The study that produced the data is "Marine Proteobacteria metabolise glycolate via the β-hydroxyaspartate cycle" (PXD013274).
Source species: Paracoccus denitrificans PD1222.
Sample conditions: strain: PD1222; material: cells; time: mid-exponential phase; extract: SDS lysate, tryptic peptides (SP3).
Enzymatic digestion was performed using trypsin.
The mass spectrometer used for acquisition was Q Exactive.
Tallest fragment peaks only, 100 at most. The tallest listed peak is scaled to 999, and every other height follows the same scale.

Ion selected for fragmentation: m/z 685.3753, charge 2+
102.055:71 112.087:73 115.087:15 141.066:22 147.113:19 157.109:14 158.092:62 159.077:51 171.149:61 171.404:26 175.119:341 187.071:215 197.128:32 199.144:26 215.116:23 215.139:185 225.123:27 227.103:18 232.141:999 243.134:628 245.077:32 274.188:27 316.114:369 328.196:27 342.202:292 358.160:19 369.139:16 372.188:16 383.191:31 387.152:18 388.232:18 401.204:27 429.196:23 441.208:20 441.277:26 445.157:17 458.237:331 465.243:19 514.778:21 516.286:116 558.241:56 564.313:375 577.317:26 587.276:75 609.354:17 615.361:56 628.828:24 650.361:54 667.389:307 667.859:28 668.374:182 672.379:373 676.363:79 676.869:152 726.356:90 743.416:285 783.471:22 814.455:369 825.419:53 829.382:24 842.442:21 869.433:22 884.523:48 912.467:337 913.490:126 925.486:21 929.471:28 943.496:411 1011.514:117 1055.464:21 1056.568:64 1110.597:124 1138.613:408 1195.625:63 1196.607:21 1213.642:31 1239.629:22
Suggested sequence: LEVVSVREPEGR
Conf.: 99%
Theoretical neutral mass: 1368.7361 Da
Precursor error: -0.1 ppm
Bonds covered: 10 of 11
Source protein: Electron transfer flavoprotein subunit beta (etfB, P38975)
Location: 219-230
Taxon: Paracoccus denitrificans
Neutral mass: 1368.736 Da
Peak labels:
| m/z | ion |
|---|---|
| 232.141 | y2 |
| 243.134 | b2 |
| 1138.613 | b10 |
| 564.313 | y10^2+ |
| 175.119 | y1 |
| 912.467 | y8-17 |
| 458.237 | y4 |
| 342.202 | b3 |
| 215.139 | a2 |
| 676.869 | parent-17^2+ |
| 1110.597 | y10-17 |
| 1011.514 | y9-17 |
| 726.356 | y6-17 |
| 676.363 | parent-18^2+ |
| 587.276 | y5 |
| 112.087 | immonium R-17 |
| 102.055 | immonium E |
| 1195.625 | b11 |
| 158.092 | y1-17 |
| 171.149 | int(VV-28) |
| 825.419 | y7-17 |
| 929.471 | y8 |
| 225.123 | b2-18 |
| 441.277 | b4 |
| 199.144 | int(VV) |
| 628.828 | y11^2+ |
| 215.116 | y2-17 |
| 783.471 | b7 |
| 1239.629 | y11-17 |
| 514.778 | y9^2+ |
| 842.442 | y7 |
| 441.208 | y4-17 |
| 465.243 | y8^2+ |
| 227.103 | int(EP) |
| 609.354 | b6-18 |
| 372.188 | y6^2+ |
| 157.109 | y1-18 |
Probably co-isolated: ADEIEAAGVQNVR/2 at m/z 686.35, with b2 187.071, y2 274.188, b3 316.114, y3 388.232, b4 429.196, y4 516.286, b5 558.241, y5 615.361, y6 672.379, y7 743.416, y8 814.455, y9 943.496